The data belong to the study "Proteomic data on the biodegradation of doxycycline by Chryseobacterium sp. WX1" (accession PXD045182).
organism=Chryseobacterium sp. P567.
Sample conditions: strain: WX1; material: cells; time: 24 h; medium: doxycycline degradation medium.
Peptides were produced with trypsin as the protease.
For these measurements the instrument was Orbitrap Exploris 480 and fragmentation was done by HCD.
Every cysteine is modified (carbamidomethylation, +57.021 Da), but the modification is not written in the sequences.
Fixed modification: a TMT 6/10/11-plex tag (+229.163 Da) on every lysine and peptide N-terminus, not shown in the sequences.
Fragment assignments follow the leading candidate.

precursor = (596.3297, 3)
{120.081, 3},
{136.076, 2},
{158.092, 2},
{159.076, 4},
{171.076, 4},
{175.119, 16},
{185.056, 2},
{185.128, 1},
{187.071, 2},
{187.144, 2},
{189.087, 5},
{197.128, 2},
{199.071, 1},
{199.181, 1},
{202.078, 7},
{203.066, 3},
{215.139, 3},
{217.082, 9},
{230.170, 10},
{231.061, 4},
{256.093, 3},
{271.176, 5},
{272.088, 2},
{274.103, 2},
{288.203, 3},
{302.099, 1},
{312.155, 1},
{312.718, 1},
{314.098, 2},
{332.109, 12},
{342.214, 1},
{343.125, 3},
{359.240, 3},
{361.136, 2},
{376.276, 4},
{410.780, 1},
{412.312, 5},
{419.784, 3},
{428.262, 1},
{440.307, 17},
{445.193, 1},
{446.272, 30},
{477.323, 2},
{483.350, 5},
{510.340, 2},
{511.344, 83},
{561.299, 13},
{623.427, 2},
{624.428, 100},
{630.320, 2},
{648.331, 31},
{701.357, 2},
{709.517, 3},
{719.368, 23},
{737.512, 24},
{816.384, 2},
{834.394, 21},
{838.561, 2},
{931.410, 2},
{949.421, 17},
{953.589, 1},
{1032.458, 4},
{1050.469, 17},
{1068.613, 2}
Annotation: [(175.119, "y1 +R"), (288.203, "y2 +L"), (359.240, "y3 +A"), (446.272, "y4 +S"), (561.299, "y5 +D"), (648.331, "y6 +S"), (719.368, "y7 +A"), (834.394, "y8 +D"), (949.421, "y9 +D"), (1050.469, "y10 +T"), (440.307, "b2 +PI"), (511.344, "b3 +A"), (624.428, "b4 +L"), (737.512, "b5 +I"), (838.561, "b6 +T"), (953.589, "b7 +D"), (1068.613, "b8 +D"), (158.092, "y1-17"), (271.176, "y2-17"), (342.214, "y3-17"), (428.262, "y4-18"), (630.320, "y6-18"), (701.357, "y7-18"), (816.384, "y8-18"), (931.410, "y9-18"), (1032.458, "y10-18"), (412.312, "a2"), (483.350, "a3"), (709.517, "a5"), (159.076, "int. AS"), (185.056, "int. SD-18"), (185.128, "int. IA"), (187.071, "int. DA"), (187.144, "int. IT-28"), (189.087, "int. TD-28"), (197.128, "int. IT-18"), (199.071, "int. TD-18"), (203.066, "int. SD"), (215.139, "int. IT"), (217.082, "int. TD"), (231.061, "int. DD"), (256.093, "int. DAS-18"), (274.103, "int. DAS"), (302.099, "int. DDA"), (314.098, "int. TDD-18"), (332.109, "int. TDD"), (361.136, "int. ASDS"), (445.193, "int. ITDD"), (230.170, "whole tag")]
Match: PIALITDDASDSALR - confident
Mass error: -0.1 ppm
Share of listed intensity explained: 93%
Bonds covered: 13 of 14
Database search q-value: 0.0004
Measured neutral mass: 1785.967 Da
Order taken from the database: P1-I2